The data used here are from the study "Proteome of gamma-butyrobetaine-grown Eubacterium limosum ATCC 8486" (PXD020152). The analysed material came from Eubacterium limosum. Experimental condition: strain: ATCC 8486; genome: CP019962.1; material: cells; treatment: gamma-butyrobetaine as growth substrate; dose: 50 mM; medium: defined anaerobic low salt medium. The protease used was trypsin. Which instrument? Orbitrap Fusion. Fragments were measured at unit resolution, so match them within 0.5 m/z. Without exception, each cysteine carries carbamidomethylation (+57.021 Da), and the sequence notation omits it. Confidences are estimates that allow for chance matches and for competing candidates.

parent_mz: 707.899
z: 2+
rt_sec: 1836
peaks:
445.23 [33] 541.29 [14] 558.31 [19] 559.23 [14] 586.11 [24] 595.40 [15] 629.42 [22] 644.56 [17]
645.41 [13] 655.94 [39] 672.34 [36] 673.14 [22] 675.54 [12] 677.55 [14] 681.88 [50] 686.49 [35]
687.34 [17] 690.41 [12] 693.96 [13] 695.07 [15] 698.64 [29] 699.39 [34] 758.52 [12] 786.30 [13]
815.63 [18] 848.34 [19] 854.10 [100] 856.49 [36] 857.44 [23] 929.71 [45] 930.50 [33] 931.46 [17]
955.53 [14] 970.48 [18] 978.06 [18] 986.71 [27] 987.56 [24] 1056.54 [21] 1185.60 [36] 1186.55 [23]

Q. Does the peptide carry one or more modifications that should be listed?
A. The answer is no.

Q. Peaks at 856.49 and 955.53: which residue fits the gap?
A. Here the gap is 99.04, a match for valine (V) with its residue mass of 99.07.

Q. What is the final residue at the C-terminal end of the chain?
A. Lysine, i.e. K.

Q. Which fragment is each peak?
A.
1185.60,y11
856.49,y8
445.23,y4
1186.55,y11 iso1
857.44,b8
629.42,y6
1056.54,y10
558.31,y5
970.48,b9
955.53,y9
559.23,b5
541.29,y5-NH3 or b5-H2O
786.30,b7

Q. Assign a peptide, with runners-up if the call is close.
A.
- TQETVNLAILQGK, almost certain

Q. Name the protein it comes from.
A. IclR family transcriptional regulator (PTZ04_16430, A0ABT5UVG9), residues 116 to 128 (other genes whose proteins hold it: 2).